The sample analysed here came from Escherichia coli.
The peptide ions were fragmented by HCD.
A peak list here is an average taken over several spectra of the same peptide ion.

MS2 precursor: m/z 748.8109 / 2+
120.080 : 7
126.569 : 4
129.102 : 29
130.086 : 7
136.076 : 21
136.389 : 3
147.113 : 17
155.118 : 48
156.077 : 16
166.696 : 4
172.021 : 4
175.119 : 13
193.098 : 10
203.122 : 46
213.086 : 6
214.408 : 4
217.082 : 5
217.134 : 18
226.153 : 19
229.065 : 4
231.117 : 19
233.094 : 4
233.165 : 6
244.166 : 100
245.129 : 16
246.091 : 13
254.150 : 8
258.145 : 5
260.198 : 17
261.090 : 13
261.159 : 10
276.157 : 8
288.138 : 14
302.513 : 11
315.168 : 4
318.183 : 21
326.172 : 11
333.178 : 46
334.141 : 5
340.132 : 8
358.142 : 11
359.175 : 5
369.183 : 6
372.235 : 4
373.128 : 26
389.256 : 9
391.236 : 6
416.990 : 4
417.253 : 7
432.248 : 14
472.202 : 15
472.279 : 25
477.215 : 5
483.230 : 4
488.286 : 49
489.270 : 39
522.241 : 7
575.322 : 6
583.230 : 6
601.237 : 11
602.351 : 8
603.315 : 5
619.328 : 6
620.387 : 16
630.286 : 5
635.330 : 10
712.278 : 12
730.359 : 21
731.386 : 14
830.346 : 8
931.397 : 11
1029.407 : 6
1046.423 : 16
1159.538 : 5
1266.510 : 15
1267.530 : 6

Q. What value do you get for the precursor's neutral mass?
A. 1495.607 Da, i.e. (m/z − 1.00728) × 2.

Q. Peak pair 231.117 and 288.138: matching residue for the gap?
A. The step is 57.021; glycine (G) has residue mass 57.021 and matches it.

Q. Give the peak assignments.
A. y1 +H = 156.077, y3 +C[Carbamidomethyl]G = 373.128, y4 +V = 472.202, y5 +E = 601.237, y7 +TQ = 830.346, y8 +T = 931.397, y9 +D = 1046.423, y11 +GY = 1266.510, b2 +VM = 231.117, b3 +G = 288.138, y5-H2O = 583.230, y6-NH3 = 712.278, y9-NH3 = 1029.407, a2 = 203.122, Y immonium = 136.076, y11 13C = 1267.530

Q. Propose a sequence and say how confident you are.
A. VMGYDTTQEVC[Carbamidomethyl]GH (very high)